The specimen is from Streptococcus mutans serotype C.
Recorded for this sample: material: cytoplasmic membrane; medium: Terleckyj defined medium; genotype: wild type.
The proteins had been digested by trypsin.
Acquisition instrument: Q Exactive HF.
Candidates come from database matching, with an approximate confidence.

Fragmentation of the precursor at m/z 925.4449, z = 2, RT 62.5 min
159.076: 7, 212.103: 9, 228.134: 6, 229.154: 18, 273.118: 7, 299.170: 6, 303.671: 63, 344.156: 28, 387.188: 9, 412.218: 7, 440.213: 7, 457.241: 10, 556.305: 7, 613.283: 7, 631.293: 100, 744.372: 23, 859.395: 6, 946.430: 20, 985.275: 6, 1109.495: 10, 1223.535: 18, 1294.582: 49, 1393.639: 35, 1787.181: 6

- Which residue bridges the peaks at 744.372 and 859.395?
  The peaks are 115.023 apart, matching aspartate (D) with residue mass 115.027.

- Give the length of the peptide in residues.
  17 amino acid residues.

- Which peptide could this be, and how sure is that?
  ASANIVANYSDLPEEEK - 99%

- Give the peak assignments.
  631.293 y5
1294.582 y11
1393.639 y12
344.156 b4
744.372 y6
946.430 y8
1223.535 y10
457.241 b5
1109.495 y9
387.188 y3-H2O
212.103 b3-H2O
273.118 internal-SAN
159.076 b2
440.213 b5-NH3
613.283 y5-H2O
556.305 b6
859.395 y7
299.170 internal-ANI
228.134 internal-NI